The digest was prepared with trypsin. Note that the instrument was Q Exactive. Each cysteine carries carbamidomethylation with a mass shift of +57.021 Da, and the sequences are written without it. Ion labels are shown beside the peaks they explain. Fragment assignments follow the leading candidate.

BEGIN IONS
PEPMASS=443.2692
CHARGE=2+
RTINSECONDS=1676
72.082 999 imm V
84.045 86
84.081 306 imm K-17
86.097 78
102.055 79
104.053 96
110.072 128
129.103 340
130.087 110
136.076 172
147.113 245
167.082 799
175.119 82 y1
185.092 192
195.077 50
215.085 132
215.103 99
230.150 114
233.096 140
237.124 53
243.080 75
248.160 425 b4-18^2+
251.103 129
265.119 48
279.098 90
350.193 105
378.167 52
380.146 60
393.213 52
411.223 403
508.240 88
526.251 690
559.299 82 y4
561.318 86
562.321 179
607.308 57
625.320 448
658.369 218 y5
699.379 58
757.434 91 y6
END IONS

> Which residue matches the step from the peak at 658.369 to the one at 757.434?
Gap 99.065: valine (V), residue mass 99.068.

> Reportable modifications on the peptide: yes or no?
No reportable modification.

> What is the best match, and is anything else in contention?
{"KVVWPTR": "98%"}

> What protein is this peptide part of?
Protein translocase subunit SecE (secE, A0A0B7GZL3, Treponema phagedenis), residues 44 to 50 (other genes whose proteins hold it: 1).

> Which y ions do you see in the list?
y1, y4, y5 and y6.